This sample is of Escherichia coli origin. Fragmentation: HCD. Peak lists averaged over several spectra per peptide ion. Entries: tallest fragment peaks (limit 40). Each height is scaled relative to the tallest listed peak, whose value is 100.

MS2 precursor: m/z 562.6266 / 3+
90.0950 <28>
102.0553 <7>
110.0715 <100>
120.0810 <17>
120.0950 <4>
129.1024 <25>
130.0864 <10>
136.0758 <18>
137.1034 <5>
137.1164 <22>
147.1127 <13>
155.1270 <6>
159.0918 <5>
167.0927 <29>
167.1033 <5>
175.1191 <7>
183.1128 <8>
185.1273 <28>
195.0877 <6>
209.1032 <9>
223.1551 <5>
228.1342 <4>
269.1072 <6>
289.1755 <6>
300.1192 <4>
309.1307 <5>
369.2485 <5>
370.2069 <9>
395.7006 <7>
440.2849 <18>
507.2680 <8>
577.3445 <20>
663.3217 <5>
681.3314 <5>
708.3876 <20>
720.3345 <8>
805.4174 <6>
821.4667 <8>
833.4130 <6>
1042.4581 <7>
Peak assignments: 228.1342 = b2 +LN | 681.3314 = b6 | 663.3217 = b6-H2O | 110.0715 = immonium H
Hits:
  LNH(cam)SATHLMHAALR(cam) (prob. 50%)
  LNHSATHLM(cam)HAALR(cam) (prob. 5%)
  none of these (prob. 45%)
Same sequence; the site is what is uncertain.